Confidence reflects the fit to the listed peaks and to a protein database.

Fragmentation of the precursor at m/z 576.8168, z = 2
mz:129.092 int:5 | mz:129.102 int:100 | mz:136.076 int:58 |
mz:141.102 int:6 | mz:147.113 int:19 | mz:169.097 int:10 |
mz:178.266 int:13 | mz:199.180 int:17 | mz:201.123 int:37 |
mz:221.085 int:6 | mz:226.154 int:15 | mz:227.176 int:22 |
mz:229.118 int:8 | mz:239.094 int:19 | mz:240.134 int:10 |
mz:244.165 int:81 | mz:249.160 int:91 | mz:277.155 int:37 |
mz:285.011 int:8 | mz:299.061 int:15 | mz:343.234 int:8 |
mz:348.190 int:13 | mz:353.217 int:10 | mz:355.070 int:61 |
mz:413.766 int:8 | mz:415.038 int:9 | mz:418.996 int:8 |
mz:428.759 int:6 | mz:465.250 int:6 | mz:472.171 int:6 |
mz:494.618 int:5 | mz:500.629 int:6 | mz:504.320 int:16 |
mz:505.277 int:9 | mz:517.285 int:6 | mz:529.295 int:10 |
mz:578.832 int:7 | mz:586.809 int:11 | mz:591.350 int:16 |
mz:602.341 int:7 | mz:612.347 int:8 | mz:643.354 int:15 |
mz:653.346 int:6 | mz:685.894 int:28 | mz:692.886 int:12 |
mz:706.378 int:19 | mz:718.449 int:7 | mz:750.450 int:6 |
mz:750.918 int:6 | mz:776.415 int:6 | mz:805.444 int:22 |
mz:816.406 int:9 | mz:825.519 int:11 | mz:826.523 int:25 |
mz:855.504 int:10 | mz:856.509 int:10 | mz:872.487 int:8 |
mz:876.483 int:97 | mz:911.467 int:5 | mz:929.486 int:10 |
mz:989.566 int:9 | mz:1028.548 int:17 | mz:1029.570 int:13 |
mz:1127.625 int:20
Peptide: YLAVDSPFLK, 99%
Mods: none
Formula: C56H85N11O15
Calculated monoisotopic mass: 1151.6227 Da
Matched intensity: 42%
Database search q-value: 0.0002
Protein's organism: Mus musculus
Neutral mass: 1151.619 Da
Peak annotations: y1-H2O = 129.102 | imm(Y) = 136.076 | y1 = 147.113 | a2 = 249.160 | b2 = 277.155 | b3 = 348.190 | y4 = 504.320 | y5 = 591.350 | y6 = 706.378 | y7 = 805.444 | y8 = 876.483 | y9 = 989.566

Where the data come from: Source species: Mus musculus. The sample: material: kidney; time: adult; extract: 80S ribosome (monosome) proteins. Cleavage enzyme: trypsin. Acquired on Orbitrap Fusion Lumos with HCD.